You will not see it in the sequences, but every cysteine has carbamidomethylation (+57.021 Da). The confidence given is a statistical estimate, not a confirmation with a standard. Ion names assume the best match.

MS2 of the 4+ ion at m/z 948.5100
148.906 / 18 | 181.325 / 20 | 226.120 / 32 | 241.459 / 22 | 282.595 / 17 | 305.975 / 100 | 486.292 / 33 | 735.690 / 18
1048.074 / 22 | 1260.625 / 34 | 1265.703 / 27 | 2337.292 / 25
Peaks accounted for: y4 at 486.292; y22^2 at 1265.703; b12 at 1260.625
Potential peptides:
* GSIMLDREASSLPQLVEMIVDHQIETGLLKPELK at M+1 - 0.60
Precursor neutral mass: 3790.011 Da (M+1 peak)

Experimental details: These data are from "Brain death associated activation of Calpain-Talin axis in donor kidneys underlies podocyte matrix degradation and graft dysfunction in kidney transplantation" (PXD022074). Sample origin: Homo sapiens. The sample: run type: fraction series; material: kidney cortex biopsy, pooled; fraction: gel slice 04. Enzymatic digestion was performed using trypsin. The data come from Q Exactive HF.